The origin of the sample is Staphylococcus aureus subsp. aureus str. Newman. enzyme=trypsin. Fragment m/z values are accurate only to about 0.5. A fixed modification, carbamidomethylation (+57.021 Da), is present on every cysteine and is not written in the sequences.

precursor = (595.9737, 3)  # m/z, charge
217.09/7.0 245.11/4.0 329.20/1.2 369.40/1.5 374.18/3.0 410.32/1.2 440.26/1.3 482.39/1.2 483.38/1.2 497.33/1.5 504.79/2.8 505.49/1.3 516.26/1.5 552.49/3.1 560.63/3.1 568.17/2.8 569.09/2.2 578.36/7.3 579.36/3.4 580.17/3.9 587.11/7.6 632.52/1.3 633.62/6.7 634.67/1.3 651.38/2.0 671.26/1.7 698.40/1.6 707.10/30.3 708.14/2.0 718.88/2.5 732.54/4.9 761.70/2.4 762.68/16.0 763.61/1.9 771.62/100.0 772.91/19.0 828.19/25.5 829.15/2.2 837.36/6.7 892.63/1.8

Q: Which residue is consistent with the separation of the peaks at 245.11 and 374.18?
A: Subtraction gives 129.07, which matches the residue mass of glutamate (E) (129.04).

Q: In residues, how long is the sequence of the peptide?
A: A total of 15 residues.

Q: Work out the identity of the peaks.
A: y9^2 = 504.79 | y11^2 +EQ = 633.62 | y12^2 +F = 707.10 | y13^2 +E = 771.62 | y14^2 +L = 828.19 | y14^3 = 552.49 | b2 +ML = 245.11 | b3 +E = 374.18 | y13-18^2 = 762.68 | a2 = 217.09

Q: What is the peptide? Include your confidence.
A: MLEFEQGFNHLATLK(+8.01)
Match probability: 0.99

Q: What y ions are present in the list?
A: y9, y11, y12, y13 and y14.

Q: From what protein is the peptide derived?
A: Cell division protein FtsZ (ftsZ, P0A031), residues 1 to 15 (not unique: other genes encoding it, 1).

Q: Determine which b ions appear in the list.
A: b2 and b3.

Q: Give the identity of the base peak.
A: m/z 771.62 = y13^2; the last 13 residues (EFEQGFNHLATLK), charge 2+.